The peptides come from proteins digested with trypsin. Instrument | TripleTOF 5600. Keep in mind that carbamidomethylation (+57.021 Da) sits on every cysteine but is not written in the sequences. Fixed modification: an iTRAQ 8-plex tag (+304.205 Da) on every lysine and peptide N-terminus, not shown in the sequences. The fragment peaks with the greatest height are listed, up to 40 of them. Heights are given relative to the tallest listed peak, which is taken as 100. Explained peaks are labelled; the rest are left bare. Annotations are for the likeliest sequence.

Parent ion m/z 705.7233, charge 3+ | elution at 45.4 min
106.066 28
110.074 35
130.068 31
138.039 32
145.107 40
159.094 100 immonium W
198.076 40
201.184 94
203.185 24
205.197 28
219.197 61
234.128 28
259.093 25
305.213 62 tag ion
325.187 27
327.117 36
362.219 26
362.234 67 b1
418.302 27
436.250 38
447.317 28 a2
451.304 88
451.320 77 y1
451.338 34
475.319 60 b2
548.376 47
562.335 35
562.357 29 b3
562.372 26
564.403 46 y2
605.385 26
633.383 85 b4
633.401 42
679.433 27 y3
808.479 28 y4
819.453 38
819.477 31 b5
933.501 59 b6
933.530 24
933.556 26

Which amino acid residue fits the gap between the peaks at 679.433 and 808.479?
A gap of 129.046 fits glutamate (E), residue mass 129.043.

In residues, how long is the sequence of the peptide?
Residues: 13.

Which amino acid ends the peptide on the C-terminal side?
K (lysine).

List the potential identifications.
GISAWNFNLEDLK, high, 99%